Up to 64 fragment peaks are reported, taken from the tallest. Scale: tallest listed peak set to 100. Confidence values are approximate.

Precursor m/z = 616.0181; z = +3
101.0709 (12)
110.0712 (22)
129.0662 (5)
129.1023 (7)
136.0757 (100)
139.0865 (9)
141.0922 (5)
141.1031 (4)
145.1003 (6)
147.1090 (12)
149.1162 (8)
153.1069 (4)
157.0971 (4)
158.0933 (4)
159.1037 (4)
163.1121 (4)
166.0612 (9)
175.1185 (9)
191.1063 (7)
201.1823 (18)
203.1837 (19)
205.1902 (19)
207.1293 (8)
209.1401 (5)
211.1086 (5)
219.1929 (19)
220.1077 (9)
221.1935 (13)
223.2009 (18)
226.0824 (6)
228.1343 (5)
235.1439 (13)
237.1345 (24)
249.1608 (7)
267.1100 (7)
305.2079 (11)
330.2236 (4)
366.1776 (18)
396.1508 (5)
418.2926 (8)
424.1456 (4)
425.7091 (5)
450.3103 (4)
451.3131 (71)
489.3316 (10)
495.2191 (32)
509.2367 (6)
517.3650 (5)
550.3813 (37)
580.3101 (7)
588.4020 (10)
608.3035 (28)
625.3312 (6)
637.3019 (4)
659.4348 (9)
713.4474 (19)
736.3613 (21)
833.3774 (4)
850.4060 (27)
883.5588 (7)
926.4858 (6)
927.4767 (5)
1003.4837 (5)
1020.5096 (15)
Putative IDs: {"VHEELQNLGLYVK(itraq8)": "very strong"}
Mods: an iTRAQ 8-plex tag on K13
Error: +1.2 ppm
Matched intensity: 58%
Cleavages seen: 11 of 12
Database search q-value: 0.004
Residues the ladder does not order: V1-H2
Marked peaks:
136.0757: immonium Y
451.3131: y1
550.3813: y2
495.2191: b4
608.3035: b5
850.4060: b7
237.1345: b2
110.0712: immonium H
736.3613: b6
713.4474: y3
366.1776: b3
1020.5096: b9
101.0709: immonium Q
267.1100: int. HE
883.5588: y5
580.3101: a5
509.2367: int. HEEL
396.1508: int. HEE
425.7091: b7^2
1003.4837: b9-NH3
209.1401: a2
228.1343: int. NL
833.3774: b7-NH3

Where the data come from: Sample origin: Capra hircus. Cleavage enzyme: trypsin. Acquired on Q Exactive HF.